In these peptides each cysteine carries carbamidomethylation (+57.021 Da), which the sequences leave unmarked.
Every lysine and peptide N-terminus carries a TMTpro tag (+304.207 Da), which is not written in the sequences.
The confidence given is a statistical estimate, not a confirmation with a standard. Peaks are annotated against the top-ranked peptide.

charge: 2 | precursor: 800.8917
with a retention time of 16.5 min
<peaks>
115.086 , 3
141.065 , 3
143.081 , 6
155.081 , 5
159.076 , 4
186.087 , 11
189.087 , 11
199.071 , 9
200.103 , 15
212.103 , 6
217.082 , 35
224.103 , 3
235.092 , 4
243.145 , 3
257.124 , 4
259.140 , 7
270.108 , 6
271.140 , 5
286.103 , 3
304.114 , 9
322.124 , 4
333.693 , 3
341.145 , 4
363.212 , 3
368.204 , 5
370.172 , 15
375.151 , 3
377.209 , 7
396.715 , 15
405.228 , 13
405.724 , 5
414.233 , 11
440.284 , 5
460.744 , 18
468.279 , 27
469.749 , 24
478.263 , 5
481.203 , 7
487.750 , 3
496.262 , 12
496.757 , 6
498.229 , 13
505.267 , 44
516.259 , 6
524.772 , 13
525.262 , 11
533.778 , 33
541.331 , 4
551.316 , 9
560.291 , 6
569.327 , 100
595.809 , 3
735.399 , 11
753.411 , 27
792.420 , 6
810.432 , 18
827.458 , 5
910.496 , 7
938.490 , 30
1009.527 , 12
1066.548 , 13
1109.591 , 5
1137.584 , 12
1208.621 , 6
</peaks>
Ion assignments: {"y2 +ES": 235.092, "y3 +S": 322.124, "b1 +Y": 468.279, "b2 +T": 569.327, "b4 +PS": 753.411, "b5 +G": 810.432, "b6 +Q": 938.490, "b7 +A": 1009.527, "b8 +G": 1066.548, "b9 +A": 1137.584, "b10 +A": 1208.621, "y2-H2O": 217.082, "y3-H2O": 304.114, "y4-H2O": 375.151, "b2-H2O": 551.316, "b4-H2O": 735.399, "b5-H2O": 792.420, "a1": 440.284, "a2": 541.331, "a6": 910.496, "a9": 1109.591, "int. AA-CO": 115.086, "int. AS-H2O": 141.065, "int. AA": 143.081, "int. AS": 159.076, "int. GQ": 186.087, "int. QA": 200.103, "int. GQA": 257.124, "int. AGAA": 271.140, "int. PSGQ": 370.172, "int. PSGQAG": 498.229}
ID: YTPSGQAGAAASES
Probability correct: 0.99
PTMs: only the fixed ones
Elemental formula: C61[13C]7H106N16[15N]2O26
Mass error: -0.8 ppm
Bonds covered: 11 of 13
From protein: Fructose-bisphosphate aldolase A (ALDOA, P04075)
Species: Homo sapiens
Observed mass: 1599.769 Da
Specificity: one end was not made by the enzyme

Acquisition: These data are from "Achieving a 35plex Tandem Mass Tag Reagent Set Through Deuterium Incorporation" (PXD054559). The sample derives from Homo sapiens. Recorded for this sample: material: cells. Peptides were produced with trypsin as the protease. Fragment ions were generated by HCD.